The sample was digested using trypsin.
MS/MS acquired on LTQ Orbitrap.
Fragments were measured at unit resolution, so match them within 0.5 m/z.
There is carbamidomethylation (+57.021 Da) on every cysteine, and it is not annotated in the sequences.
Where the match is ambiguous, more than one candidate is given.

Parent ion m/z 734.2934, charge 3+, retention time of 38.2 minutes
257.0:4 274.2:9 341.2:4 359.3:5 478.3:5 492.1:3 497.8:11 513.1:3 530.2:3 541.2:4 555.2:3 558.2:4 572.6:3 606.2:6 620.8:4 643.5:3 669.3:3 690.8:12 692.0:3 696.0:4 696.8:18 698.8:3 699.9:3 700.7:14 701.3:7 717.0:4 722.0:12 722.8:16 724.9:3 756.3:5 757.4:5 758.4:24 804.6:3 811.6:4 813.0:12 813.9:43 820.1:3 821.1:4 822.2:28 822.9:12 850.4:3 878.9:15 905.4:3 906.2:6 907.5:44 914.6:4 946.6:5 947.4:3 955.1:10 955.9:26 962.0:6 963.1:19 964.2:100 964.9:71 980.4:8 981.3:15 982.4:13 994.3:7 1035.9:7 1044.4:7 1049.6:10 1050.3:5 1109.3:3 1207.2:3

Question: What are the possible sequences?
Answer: LCNGIQDCMDGSDEGAHCR[Label:13C(6)]
Reliability: high, 99%

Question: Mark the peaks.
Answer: 964.2 = y17^2 | 907.5 = y16^2 | 822.2 = y14^2 | 758.4 = y13^2 | 696.8 = y18^3 | 878.9 = y15^2 | 700.7 = y12^2 | 690.8 = y18-H2O^3 | 497.8 = y9^2 | 274.2 = b2 | 1044.4 = y18^2 | 994.3 = y9 | 606.2 = y5 | 478.3 = y3 | 620.8 = y11^2 | 341.2 = y2 | 558.2 = b5 | 1109.3 = y10 | 669.3 = b6-NH3 | 850.4 = y7 | 555.2 = y10^2